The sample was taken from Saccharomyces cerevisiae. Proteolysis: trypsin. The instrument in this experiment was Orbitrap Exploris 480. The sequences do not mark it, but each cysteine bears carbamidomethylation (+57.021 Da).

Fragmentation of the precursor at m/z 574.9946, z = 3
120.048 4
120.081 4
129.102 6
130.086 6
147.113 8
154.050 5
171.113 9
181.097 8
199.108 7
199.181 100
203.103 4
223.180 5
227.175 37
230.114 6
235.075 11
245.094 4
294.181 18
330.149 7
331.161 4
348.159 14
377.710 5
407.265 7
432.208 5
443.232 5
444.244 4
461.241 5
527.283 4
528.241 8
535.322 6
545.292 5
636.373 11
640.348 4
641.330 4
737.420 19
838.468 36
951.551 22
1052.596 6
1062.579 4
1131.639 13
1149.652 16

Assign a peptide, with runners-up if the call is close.
1. LILSM(+15.99)PTLTTTQIFK (very high, 99%)

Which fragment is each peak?
y1 (147.113), y2 (294.181), y3 (407.265), y4 (535.322), y5 (636.373), y6 (737.420), y7 (838.468), y8 (951.551), y9 (1052.596), y10 (1149.652), b2 (227.175), y1-H2O (129.102), y1-NH3 (130.086), y10-H2O (1131.639), a2 (199.181), internal-PT-CO (171.113), internal-PT-H2O (181.097), internal-PT (199.108), internal-TT (203.103), internal-TQ (230.114), internal-SM(+15.99) (235.075), internal-M(+15.99)P (245.094), internal-LSM(+15.99)-H2O (330.149), internal-TTQ (331.161), internal-LSM(+15.99) (348.159), internal-TTTQ (432.208), internal-TTQI (444.244), internal-ILSM(+15.99) (461.241), immonium F (120.081)

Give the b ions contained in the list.
b2.

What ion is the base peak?
m/z: 199.181 | Ion: a2 | Description: the first 2 residues (LI), charge 1+, minus CO

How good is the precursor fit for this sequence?
Computed m/z 574.9952, giving -1.0 ppm error.

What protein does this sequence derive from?
Protein DIA2 (DIA2, Q08496), residues 314 to 328.